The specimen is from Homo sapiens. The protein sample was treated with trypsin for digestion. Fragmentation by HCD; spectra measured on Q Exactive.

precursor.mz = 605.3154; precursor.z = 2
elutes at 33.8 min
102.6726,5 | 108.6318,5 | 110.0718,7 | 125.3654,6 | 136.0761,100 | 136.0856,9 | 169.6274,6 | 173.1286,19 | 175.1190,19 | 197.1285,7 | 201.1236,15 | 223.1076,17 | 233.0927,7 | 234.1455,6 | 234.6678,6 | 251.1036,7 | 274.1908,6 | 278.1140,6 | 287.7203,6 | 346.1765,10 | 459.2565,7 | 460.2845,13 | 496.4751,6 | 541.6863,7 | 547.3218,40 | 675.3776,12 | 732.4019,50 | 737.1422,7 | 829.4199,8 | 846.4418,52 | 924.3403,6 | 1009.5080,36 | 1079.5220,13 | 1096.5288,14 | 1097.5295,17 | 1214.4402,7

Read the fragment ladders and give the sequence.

Converting the precursor at m/z 605.3154 (2+) to neutral mass gives 1208.616 Da.

Reading the y ions from the C-terminus, with water plus a proton (19.018) as the start:
y1 175.1190: +156.1012 = R
y2 274.1908: +99.0718 = V
y ion 460.2845: +186.0937 = a gap that fits W, or S + V (order open)
y ion 547.3218: +87.0373 = S
y ion 675.3776: +128.0558 = Q
y ion 732.4019: +57.0243 = G
y ion 846.4418: +114.0399 = N
y ion 1009.5080: +163.0662 = Y
y ion 1096.5288: +87.0208 = S
Between the last y ion and the whole peptide (MH+): 113.09 = L/I

Putting the steps together: LSYNGQS<186.0937>VR. This is not a full sequence. L is written for L/I.

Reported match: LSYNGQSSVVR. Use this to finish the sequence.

186.0937 = SV (calculated 186.100)
Total: 1208.615 Da calculated, 1208.616 Da from the precursor.

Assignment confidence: 0.99
Marked peaks: imm. Y at 136.08, a2 at 173.13, y1 at 175.12, b2 at 201.12, int(SY-CO) at 223.11, int(SY-H2O) at 233.09, int(SY) at 251.10, y2 at 274.19, int(YN) at 278.11, b3-H2O at 346.18, y4 at 460.28, y5 at 547.32, y6 at 675.38, y7 at 732.40, y8-NH3 at 829.42, y8 at 846.44, y9 at 1009.51, y10-NH3 at 1079.52, y10 at 1096.53, y10 isotope at 1097.53